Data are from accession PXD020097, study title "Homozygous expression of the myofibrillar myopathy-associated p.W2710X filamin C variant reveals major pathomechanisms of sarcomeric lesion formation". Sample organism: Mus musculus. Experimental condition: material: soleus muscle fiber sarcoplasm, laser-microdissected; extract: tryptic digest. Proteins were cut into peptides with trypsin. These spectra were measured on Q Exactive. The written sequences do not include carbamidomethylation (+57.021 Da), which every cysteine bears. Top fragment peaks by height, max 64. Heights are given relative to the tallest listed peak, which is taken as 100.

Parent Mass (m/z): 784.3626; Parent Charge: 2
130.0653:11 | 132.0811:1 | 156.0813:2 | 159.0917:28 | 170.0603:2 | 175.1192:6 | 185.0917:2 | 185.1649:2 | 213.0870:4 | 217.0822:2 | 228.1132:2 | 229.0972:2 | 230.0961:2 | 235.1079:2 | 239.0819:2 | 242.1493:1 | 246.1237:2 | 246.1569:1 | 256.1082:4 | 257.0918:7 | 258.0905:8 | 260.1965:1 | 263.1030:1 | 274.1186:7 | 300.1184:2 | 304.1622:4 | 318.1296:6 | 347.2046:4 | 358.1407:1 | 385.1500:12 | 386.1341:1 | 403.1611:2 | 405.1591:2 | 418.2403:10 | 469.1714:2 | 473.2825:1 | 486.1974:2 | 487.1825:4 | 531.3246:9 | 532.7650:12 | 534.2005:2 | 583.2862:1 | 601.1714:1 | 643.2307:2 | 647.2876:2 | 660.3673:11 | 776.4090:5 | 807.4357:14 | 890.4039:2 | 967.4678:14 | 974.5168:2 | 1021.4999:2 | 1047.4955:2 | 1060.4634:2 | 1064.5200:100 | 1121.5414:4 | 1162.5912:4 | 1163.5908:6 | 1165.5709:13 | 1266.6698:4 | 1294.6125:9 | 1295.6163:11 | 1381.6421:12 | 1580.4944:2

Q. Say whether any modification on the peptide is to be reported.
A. No, nothing to report.

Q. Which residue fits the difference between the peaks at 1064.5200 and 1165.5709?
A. Between the peaks lies a gap of 101.0509, matching threonine (T), for which the residue mass is 101.0477.

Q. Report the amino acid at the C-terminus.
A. Arginine, R.

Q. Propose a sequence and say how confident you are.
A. WSETPCFEIATAR
How sure: confident
Competing matches: none in contention

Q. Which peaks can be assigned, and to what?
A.
- y(1) +R, 175.1192
- y(2) +A, 246.1569
- y(3) +T, 347.2046
- y(4) +A, 418.2403
- y(5) +I, 531.3246
- y(6) +E, 660.3673
- y(7) +F, 807.4357
- y(8) +C, 967.4678
- y(9) +P, 1064.5200
- y(9)++, 532.7650
- y(10) +T, 1165.5709
- y(10)++, 583.2862
- y(11) +E, 1294.6125
- y(12) +S, 1381.6421
- b(2) +WS, 274.1186
- b(3) +E, 403.1611
- y(9)-NH3, 1047.4955
- b(2)-H2O, 256.1082
- b(3)-H2O, 385.1500
- b(4)-H2O, 486.1974
- a(2), 246.1237
- internal-SE, 217.0822
- internal-PC-CO, 230.0961
- internal-PC, 258.0905
- internal-SET-H2O, 300.1184
- internal-SET, 318.1296
- internal-PCF, 405.1591
- internal-PCFE, 534.2005
- internal-PCFEI, 647.2876
- immonium W, 159.0917
- y(11) iso1, 1295.6163

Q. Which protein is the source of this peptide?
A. Nebulin (Neb, A0A571BF58), residues 284 to 296; it is shared, with other genes numbering 1.

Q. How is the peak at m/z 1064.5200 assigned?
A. At m/z 1064.5200 the ion is y(9), which denotes the last 9 residues (PCFEIATAR), charge 1+.

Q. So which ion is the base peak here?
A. That peak, m/z 1064.5200, is y(9): the last 9 residues (PCFEIATAR), charge 1+.

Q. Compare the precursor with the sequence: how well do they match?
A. Against the calculated m/z of 784.3641, the error is -1.9 ppm.